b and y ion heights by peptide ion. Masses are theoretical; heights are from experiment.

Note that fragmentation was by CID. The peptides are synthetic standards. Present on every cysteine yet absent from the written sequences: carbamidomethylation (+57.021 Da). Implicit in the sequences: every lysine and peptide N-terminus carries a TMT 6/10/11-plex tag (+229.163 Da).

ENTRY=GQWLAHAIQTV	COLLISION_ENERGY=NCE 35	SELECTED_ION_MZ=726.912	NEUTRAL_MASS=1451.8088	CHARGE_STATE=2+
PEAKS
mass_to_charge:347.193; relInt:3; id:y3
mass_to_charge:415.250; relInt:1; id:b2
mass_to_charge:460.277; relInt:1; id:y4
mass_to_charge:461.758; relInt:25; id:b6++
mass_to_charge:497.277; relInt:66; id:b7++
mass_to_charge:553.819; relInt:33; id:b8++
mass_to_charge:601.330; relInt:3; id:b3
mass_to_charge:617.848; relInt:100; id:b9++
mass_to_charge:668.373; relInt:43; id:y6
mass_to_charge:714.414; relInt:8; id:b4
mass_to_charge:739.410; relInt:2; id:y7
mass_to_charge:785.451; relInt:21; id:b5
mass_to_charge:852.494; relInt:1; id:y8
mass_to_charge:922.510; relInt:16; id:b6
mass_to_charge:993.547; relInt:16; id:b7
mass_to_charge:1038.573; relInt:1; id:y9
mass_to_charge:1106.631; relInt:23; id:b8

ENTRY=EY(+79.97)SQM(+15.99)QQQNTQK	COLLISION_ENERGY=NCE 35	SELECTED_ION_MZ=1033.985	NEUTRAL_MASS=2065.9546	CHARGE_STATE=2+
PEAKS
mass_to_charge:359.213; relInt:33; id:b1
mass_to_charge:376.276; relInt:100; id:y1
mass_to_charge:488.275; relInt:12; id:y6++
mass_to_charge:504.334; relInt:39; id:y2
mass_to_charge:602.242; relInt:32; id:b2
mass_to_charge:605.382; relInt:49; id:y3
mass_to_charge:625.822; relInt:12; id:y8++
mass_to_charge:689.274; relInt:21; id:b3
mass_to_charge:689.851; relInt:16; id:y9++
mass_to_charge:719.425; relInt:65; id:y4
mass_to_charge:733.367; relInt:6; id:y10++
mass_to_charge:817.333; relInt:54; id:b4
mass_to_charge:847.484; relInt:74; id:y5
mass_to_charge:854.882; relInt:16; id:y11++
mass_to_charge:964.368; relInt:38; id:b5
mass_to_charge:975.542; relInt:97; id:y6
mass_to_charge:1092.427; relInt:38; id:b6
mass_to_charge:1103.601; relInt:25; id:y7
mass_to_charge:1220.486; relInt:13; id:b7
mass_to_charge:1250.636; relInt:20; id:y8
mass_to_charge:1348.544; relInt:46; id:b8
mass_to_charge:1378.695; relInt:4; id:y9
mass_to_charge:1462.587; relInt:38; id:b9
mass_to_charge:1465.727; relInt:50; id:y10
mass_to_charge:1691.693; relInt:15; id:b11

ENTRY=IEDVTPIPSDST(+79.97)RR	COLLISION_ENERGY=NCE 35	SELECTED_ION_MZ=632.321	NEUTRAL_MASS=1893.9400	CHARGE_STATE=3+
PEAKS
mass_to_charge:300.137; relInt:10; id:y4++
mass_to_charge:331.220; relInt:10; id:y2
mass_to_charge:343.254; relInt:9; id:b1
mass_to_charge:401.166; relInt:19; id:y6++
mass_to_charge:449.693; relInt:100; id:y7++
mass_to_charge:472.297; relInt:9; id:b2
mass_to_charge:506.235; relInt:29; id:y8++
mass_to_charge:512.234; relInt:2; id:y3
mass_to_charge:554.761; relInt:44; id:y9++
mass_to_charge:587.324; relInt:63; id:b3
mass_to_charge:605.285; relInt:51; id:y10++
mass_to_charge:654.819; relInt:15; id:y11++
mass_to_charge:686.392; relInt:26; id:b4
mass_to_charge:712.332; relInt:12; id:y12++
mass_to_charge:714.293; relInt:6; id:y5
mass_to_charge:776.854; relInt:5; id:y13++
mass_to_charge:787.440; relInt:93; id:b5
mass_to_charge:801.325; relInt:24; id:y6
mass_to_charge:860.921; relInt:21; id:b13++
mass_to_charge:884.493; relInt:5; id:b6
mass_to_charge:898.378; relInt:99; id:y7
mass_to_charge:997.577; relInt:61; id:b7
mass_to_charge:1011.462; relInt:4; id:y8
mass_to_charge:1094.630; relInt:1; id:b8
mass_to_charge:1108.515; relInt:13; id:y9
mass_to_charge:1296.688; relInt:13; id:b10

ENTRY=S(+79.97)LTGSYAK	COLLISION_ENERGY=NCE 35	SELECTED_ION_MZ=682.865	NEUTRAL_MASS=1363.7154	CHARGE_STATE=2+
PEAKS
mass_to_charge:376.276; relInt:54; id:y1
mass_to_charge:377.718; relInt:8; id:y5++
mass_to_charge:397.169; relInt:40; id:b1
mass_to_charge:447.313; relInt:54; id:y2
mass_to_charge:510.253; relInt:4; id:b2
mass_to_charge:610.376; relInt:51; id:y3
mass_to_charge:668.322; relInt:8; id:b4
mass_to_charge:697.408; relInt:36; id:y4
mass_to_charge:754.430; relInt:100; id:y5
mass_to_charge:755.354; relInt:37; id:b5
mass_to_charge:855.477; relInt:93; id:y6
mass_to_charge:918.417; relInt:6; id:b6
mass_to_charge:968.561; relInt:89; id:y7
mass_to_charge:989.454; relInt:21; id:b7

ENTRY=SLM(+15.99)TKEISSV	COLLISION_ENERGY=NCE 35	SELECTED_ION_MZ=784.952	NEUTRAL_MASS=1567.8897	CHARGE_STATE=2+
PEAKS
mass_to_charge:317.202; relInt:10; id:b1
mass_to_charge:430.286; relInt:14; id:b2
mass_to_charge:518.317; relInt:10; id:b5++
mass_to_charge:577.322; relInt:7; id:b3
mass_to_charge:582.839; relInt:60; id:b6++
mass_to_charge:626.855; relInt:3; id:y9++
mass_to_charge:639.381; relInt:100; id:b7++
mass_to_charge:678.369; relInt:5; id:b4
mass_to_charge:682.897; relInt:74; id:b8++
mass_to_charge:726.413; relInt:55; id:b9++
mass_to_charge:891.535; relInt:12; id:y6
mass_to_charge:992.583; relInt:11; id:y7
mass_to_charge:1035.627; relInt:1; id:b5
mass_to_charge:1139.618; relInt:7; id:y8
mass_to_charge:1164.670; relInt:2; id:b6
mass_to_charge:1252.702; relInt:4; id:y9
mass_to_charge:1277.754; relInt:3; id:b7